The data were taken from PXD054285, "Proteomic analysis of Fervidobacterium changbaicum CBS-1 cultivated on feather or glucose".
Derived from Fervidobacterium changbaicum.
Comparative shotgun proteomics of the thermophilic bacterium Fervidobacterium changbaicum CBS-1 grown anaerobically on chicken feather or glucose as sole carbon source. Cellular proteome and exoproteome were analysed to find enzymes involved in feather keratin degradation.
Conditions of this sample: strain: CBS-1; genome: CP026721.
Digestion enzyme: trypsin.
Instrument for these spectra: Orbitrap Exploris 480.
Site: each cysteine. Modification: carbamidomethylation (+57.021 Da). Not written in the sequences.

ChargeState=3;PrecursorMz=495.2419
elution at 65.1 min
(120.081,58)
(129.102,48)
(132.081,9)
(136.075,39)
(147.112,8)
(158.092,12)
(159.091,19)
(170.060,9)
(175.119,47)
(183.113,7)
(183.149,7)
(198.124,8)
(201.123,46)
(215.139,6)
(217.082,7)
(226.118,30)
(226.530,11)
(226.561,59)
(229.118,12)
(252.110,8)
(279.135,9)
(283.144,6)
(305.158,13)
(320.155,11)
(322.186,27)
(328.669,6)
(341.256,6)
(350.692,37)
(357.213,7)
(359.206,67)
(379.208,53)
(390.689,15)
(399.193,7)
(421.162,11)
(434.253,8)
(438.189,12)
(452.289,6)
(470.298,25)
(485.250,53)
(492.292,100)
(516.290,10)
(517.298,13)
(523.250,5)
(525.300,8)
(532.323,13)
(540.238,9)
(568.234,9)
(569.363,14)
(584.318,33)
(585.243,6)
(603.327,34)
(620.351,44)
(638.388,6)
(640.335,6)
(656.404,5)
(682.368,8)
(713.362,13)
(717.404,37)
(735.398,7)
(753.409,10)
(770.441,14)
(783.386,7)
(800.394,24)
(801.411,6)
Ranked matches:
  WNHFVSEVYFR: firm, 99%
PTMs: none
Elemental formula: C72H94N18O17
Calculated monoisotopic mass: 1482.7044 Da
Backbone bonds with an ion: 7 of 10
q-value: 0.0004
Protein match: O-antigen ligase family protein (CBS1_09395, A0AAE6CEF7)
Residues: 496-506
Organism: Fervidobacterium changbaicum
Stretches of unproven order: W1-H3, F4-V5
Peak assignments: immonium F = 120.081, immonium Y = 136.075, y1-NH3 = 158.092, immonium W = 159.091, y1 = 175.119, y2-NH3 = 305.158, y2 = 322.186, b3-NH3 = 421.162, b3 = 438.189, y3 = 485.250, b4-NH3 = 568.234, y4 = 584.318, y5 = 713.362, y6 = 800.394